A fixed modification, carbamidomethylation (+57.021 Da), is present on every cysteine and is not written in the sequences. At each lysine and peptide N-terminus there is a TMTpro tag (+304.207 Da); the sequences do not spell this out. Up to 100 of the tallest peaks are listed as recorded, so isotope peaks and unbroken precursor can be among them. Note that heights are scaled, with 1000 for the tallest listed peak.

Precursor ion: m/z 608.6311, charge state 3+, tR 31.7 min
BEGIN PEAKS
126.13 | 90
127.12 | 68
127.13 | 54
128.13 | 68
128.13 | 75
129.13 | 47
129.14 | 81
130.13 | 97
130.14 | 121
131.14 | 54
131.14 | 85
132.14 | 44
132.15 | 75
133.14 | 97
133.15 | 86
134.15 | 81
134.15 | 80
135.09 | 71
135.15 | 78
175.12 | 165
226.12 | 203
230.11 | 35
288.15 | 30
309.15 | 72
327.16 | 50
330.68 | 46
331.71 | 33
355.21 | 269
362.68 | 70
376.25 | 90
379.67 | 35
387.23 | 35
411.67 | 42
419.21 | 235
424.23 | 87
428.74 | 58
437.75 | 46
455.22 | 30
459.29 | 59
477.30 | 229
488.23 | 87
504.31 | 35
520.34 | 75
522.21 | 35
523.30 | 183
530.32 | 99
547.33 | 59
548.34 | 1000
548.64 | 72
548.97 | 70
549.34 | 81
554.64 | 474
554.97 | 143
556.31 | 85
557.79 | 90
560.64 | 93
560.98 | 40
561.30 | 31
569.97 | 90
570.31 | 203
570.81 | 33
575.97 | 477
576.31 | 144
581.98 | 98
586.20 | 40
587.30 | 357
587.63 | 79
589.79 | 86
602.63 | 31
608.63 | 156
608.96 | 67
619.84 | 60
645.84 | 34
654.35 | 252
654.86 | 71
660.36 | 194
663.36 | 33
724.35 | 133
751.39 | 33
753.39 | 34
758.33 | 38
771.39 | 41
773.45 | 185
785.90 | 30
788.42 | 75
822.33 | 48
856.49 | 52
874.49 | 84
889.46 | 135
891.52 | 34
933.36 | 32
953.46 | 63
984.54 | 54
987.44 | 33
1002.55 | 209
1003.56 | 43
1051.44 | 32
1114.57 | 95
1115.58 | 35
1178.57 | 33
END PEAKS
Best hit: ATAPQTQHVS(+79.97)PM(+15.99)R (99%)
Molecular formula: C67[13C]7H124N21[15N]2O26PS; Calculated monoisotopic mass: 1822.8722 Da; Share of listed intensity explained: 73%; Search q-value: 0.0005; Protein's organism: Homo sapiens; Precursor neutral mass: 1822.871 Da; Stretches of unproven order: P4-Q5, P11-M12
Labelled peaks: y1 = 175.12, y3 = 419.21, y4 = 586.20, y6 = 822.33, y6^2 = 411.67, y8 = 1051.44, b1 = 376.25, b2 = 477.30, b3 = 548.34, b5 = 773.45, b6 = 874.49, b7 = 1002.55, b8^2 = 570.31, b9^2 = 619.84, y3-CH4SO = 355.21, y4-H3PO4 = 488.23, y4-CH4SO = 522.21, y5-H3PO4 = 587.30, y6-H3PO4 = 724.35, y6-CH4SO = 758.33, y6-H3PO4^2 = 362.68, y6-CH4SO^2 = 379.67, y7-NH3 = 933.36, y8-H3PO4 = 953.46, y8-CH4SO = 987.44, y10-H3PO4 = 1178.57, y10-H3PO4^2 = 589.79, b2-H2O = 459.29, b3-H2O = 530.32, b6-H2O = 856.49, b7-H2O = 984.54, b8-H2O^2 = 561.30, b10-H3PO4^2 = 654.35, a3 = 520.34, p-H3PO4^3 = 575.97, p-H2O^3 = 602.63, p^3 = 608.63, int. PQ = 226.12, int. QT = 230.11, int. PQT-H2O = 309.15, int. PQT = 327.16, int. PQTQ = 455.22, tag reporter = 126.13, tag reporter = 127.12, tag reporter = 127.13, tag reporter = 128.13, tag reporter = 128.13, tag reporter = 129.13, tag reporter = 129.14, tag reporter = 130.13, tag reporter = 130.14, tag reporter = 131.14, tag reporter = 131.14, tag reporter = 132.14, tag reporter = 132.15, tag reporter = 133.14, tag reporter = 133.15, tag reporter = 134.15, tag reporter = 134.15, tag reporter = 135.15, b3 isotope = 549.34, b8^2 isotope = 570.81, p-H3PO4^3 isotope = 576.31, p^3 isotope = 608.96, b10-H3PO4^2 isotope = 654.86, b7 isotope = 1003.56

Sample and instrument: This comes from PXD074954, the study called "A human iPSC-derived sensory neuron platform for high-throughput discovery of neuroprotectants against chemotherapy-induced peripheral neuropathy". Sampled organism(s): Homo sapiens. The sample: run type: fraction series; extract: Fe-NTA phosphopeptide enrichment; fraction: 23. enzyme=trypsin. Peptides were fragmented with HCD and the spectra were recorded on Orbitrap Ascend.